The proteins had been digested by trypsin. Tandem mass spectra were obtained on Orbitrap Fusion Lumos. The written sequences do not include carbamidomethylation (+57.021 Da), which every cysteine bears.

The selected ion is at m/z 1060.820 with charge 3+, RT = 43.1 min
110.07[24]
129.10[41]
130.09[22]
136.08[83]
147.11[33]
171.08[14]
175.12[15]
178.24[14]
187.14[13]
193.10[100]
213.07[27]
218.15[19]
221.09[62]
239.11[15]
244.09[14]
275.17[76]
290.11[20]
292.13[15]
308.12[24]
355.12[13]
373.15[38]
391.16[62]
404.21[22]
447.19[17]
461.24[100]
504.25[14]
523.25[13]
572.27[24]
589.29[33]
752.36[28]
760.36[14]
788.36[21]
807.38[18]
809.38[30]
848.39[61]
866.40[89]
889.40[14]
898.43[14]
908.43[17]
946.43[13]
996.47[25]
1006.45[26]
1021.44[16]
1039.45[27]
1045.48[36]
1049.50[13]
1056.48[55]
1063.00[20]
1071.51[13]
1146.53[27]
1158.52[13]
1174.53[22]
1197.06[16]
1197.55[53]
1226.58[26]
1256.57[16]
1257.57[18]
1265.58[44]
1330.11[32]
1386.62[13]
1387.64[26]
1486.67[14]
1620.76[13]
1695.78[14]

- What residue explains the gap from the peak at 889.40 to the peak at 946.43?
  Gap of 57.03 observed, consistent with residue mass 57.02 for glycine (G).

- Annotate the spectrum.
  461.24 is y5; 193.10 is a2; 866.40 is y9; 136.08 is immonium Y; 275.17 is y3; 221.09 is b2; 391.16 is b4-H2O; 848.39 is b15 2+; 1056.48 is y10; 1265.58 is y23 2+; 129.10 is y1-H2O; 589.29 is y6; 147.11 is y1; 1330.11 is y24 2+; 809.38 is y8; 752.36 is y7; 1146.53 is y21 2+; 1039.45 is y10-NH3; 1226.58 is y12; 1006.45 is b18 2+; 308.12 is b3; 110.07 is immonium H; 572.27 is y6-NH3; 404.21 is y4; 130.09 is y1-NH3; 788.36 is b7; 1063.00 is b19 2+; 290.11 is b3-H2O; 218.15 is y2; 447.19 is internal PSFD; 1197.06 is y22 2+; 239.11 is internal HT; 292.13 is internal YQ; 244.09 is internal GEG; 889.40 is b8; 760.36 is a7; 1695.78 is b15; 504.25 is b5-H2O; 946.43 is b9; 1386.62 is y13

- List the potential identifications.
  1. GYSTIEHTGFRPSFDVCGIW(kyn)GGYQGEGAK	0.90

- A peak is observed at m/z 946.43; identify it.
  m/z: 946.43 | Ion: b9 | Description: the first 9 residues (GYSTIEHTG), charge 1+

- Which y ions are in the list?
  y1, y2, y3, y4, y5, y6, y7, y8, y9, y10, y12, y13, y21, y22, y23 and y24.